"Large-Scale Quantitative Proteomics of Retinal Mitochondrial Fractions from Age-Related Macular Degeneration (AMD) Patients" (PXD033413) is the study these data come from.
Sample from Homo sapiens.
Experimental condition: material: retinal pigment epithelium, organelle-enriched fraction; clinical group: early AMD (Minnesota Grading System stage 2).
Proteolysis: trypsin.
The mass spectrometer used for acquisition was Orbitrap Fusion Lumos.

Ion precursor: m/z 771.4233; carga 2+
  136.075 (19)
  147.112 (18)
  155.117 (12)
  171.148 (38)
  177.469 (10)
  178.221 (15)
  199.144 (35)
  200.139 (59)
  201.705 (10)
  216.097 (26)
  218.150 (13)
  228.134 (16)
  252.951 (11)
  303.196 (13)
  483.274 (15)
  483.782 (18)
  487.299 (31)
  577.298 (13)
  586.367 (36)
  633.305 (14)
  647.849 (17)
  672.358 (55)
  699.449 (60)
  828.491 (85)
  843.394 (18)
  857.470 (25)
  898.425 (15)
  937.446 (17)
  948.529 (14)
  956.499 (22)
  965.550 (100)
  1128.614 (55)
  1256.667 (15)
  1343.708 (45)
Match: VVSQYHELVVQAR(me)
Probability correct: 0.85
PTMs: methylation on R13; Precursor error: -2.7 ppm; Explained intensity: 76%; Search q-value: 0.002; Precursor neutral mass: 1540.832 Da
Explained peaks:
  136.075 (19) (imm(Y))
  147.112 (18) (?)
  155.117 (12) (?)
  171.148 (38) (a2)
  177.469 (10) (?)
  178.221 (15) (?)
  199.144 (35) (b2)
  200.139 (59) (int(VQ-28))
  201.705 (10) (?)
  216.097 (26) (int(SQ))
  218.150 (13) (?)
  228.134 (16) (int(VQ))
  252.951 (11) (?)
  303.196 (13) (?)
  483.274 (15) (y8^2)
  483.782 (18) (?)
  487.299 (31) (y4)
  577.298 (13) (b5)
  586.367 (36) (y5)
  633.305 (14) (?)
  647.849 (17) (?)
  672.358 (55) (y11^2)
  699.449 (60) (y6)
  828.491 (85) (y7)
  843.394 (18) (b7)
  857.470 (25) (?)
  898.425 (15) (?)
  937.446 (17) (?)
  948.529 (14) (y8-17)
  956.499 (22) (?)
  965.550 (100) (y8)
  1128.614 (55) (y9)
  1256.667 (15) (y10)
  1343.708 (45) (y11)